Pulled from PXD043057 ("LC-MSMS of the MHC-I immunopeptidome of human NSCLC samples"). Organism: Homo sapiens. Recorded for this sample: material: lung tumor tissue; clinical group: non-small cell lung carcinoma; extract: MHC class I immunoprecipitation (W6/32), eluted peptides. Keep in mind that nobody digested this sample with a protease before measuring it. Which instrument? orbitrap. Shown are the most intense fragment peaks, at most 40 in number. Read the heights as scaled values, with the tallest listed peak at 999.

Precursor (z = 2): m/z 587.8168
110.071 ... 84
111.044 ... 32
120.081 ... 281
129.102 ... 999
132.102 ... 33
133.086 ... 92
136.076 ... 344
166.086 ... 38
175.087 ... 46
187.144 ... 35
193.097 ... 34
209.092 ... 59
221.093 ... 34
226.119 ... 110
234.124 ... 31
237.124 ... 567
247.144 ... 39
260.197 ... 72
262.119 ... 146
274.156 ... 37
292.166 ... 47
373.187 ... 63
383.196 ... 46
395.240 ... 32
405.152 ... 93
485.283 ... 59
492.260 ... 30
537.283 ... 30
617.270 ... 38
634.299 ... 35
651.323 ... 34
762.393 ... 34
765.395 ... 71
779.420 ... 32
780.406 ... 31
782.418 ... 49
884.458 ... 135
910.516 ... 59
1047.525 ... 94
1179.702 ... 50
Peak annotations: 132.102 y1+, 260.197 y2+, 782.418 y6+, 910.516 y7+, 765.395 y6-NH3+, 383.196 y6-NH3++, 237.124 a2+, 537.283 internal KFNF, 120.081 imm. F, 136.076 imm. Y
Proposed peptides:
* TYKFNFNKL (confidence 99%)
Modifications: none
Calculated monoisotopic mass: 1173.6182 Da
Precursor mass error: +0.7 ppm
Intensity explained: 37%
Bonds covered: 4 of 8
Neutral mass: 1173.619 Da